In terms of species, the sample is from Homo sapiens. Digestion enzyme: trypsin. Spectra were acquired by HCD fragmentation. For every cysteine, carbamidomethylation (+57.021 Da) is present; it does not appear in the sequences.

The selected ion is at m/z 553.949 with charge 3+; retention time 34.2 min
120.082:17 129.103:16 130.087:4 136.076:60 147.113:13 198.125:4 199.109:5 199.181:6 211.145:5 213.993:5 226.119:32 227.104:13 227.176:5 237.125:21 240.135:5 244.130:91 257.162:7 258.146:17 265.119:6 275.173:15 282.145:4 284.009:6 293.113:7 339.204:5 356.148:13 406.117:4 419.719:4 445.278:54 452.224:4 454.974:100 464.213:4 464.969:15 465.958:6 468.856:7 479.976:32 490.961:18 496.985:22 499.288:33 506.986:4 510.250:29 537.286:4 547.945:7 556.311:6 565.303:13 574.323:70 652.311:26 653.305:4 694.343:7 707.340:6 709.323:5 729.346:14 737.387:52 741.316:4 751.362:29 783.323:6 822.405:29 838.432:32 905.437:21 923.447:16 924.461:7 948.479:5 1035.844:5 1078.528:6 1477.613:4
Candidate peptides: {"IPQPEEGATYEGIQK": "50%", "LPQPEEGATYEGIQK": "50%"}
I/L variants: identical fragment masses.
Precursor neutral mass: 1658.825 Da
Annotated peaks under the best match:
129.103: y1-H2O
130.087: y1-NH3
136.076: immonium Y
147.113: y1
198.125: internal-PQ-CO
199.109: internal-PE-CO
211.145: b2
226.119: internal-PQ
227.104: internal-PE
237.125: internal-TY-CO
257.162: y2-H2O
258.146: y2-NH3
265.119: internal-TY
275.173: y2
293.113: internal-YE
339.204: b3
356.148: internal-PEE
419.719: y7(2+)
445.278: y4
547.945: parent-H2O(3+)
556.311: y5-H2O
565.303: b5
574.323: y5
652.311: y12-H2O(2+)
694.343: b6
737.387: y6
751.362: b7
822.405: b8
838.432: y7
905.437: b9-H2O
923.447: b9
948.479: y9-H2O